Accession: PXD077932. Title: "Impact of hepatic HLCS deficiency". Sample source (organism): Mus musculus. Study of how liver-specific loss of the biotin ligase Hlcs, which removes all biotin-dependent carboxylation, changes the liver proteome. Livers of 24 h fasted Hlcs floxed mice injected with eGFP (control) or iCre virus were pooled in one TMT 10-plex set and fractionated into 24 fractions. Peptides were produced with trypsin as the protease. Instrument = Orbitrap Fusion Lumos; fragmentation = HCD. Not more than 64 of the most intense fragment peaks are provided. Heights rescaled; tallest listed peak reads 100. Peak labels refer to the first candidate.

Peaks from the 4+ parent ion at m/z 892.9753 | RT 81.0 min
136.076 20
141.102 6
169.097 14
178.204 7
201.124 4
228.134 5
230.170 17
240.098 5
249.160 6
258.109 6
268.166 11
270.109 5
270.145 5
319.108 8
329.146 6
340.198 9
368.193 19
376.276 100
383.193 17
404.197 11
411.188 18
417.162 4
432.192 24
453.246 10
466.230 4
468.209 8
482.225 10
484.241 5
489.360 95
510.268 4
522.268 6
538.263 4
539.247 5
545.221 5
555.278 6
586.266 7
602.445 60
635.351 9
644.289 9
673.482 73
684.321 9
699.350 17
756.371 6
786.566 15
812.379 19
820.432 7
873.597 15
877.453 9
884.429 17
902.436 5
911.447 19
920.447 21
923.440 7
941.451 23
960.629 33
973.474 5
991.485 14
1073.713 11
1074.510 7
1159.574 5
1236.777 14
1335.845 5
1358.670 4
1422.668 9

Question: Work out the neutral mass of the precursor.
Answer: 3567.872 Da, found by subtracting 1.00728 from the m/z and multiplying the difference by 4.

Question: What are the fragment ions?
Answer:
m/z 376.276: y1+ +K(+229.16)
m/z 489.360: y2+ +L
m/z 602.445: y3+ +L
m/z 673.482: y4+ +A
m/z 786.566: y5+ +L
m/z 873.597: y6+ +S
m/z 960.629: y7+ +S
m/z 1073.713: y8+ +I
m/z 1236.777: y9+ +Y
m/z 1335.845: y10+ +V
m/z 228.134: b3+ +LGG
m/z 432.192: b5+ +GM(+15.99)
m/z 586.266: b7+ +PG
m/z 699.350: b8+ +L
m/z 756.371: b9+ +G
m/z 884.429: b10+ +Q
m/z 941.451: b11+ +G
m/z 1422.668: b16+
m/z 368.193: b5-CH4SO+
m/z 522.268: b7-CH4SO+
m/z 635.351: b8-CH4SO+
m/z 820.432: b10-CH4SO+
m/z 877.453: b11-CH4SO+
m/z 923.440: b11-H2O+
m/z 1358.670: b16-CH4SO+
m/z 404.197: a5+
m/z 141.102: int. AP-CO
m/z 169.097: int. AP
m/z 201.124: int. IS
m/z 240.098: int. EQ-H2O
m/z 258.109: int. EQ
m/z 268.166: int. PGL
m/z 319.108: int. GGGM(+15.99)
m/z 329.146: int. AEQ
m/z 383.193: int. PAVD
m/z 411.188: int. PPTD
m/z 417.162: int. DTAE
m/z 453.246: int. PGLGQ
m/z 482.225: int. PPTDA
m/z 484.241: int. PAVDT
m/z 510.268: int. PGLGQG
m/z 555.278: int. PAVDTA
m/z 136.076: imm Y
m/z 230.170: whole tag

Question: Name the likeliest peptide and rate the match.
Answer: LGGGM(+15.99)PGLGQGPPTDAPAVDTAEQVYISSLALLK(+229.16)
How sure: 0.95

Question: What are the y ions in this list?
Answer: y1, y2, y3, y4, y5, y6, y7, y8, y9 and y10.

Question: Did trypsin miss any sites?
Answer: Zero.

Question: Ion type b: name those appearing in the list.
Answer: b3, b5, b7, b8, b9, b10, b11 and b16.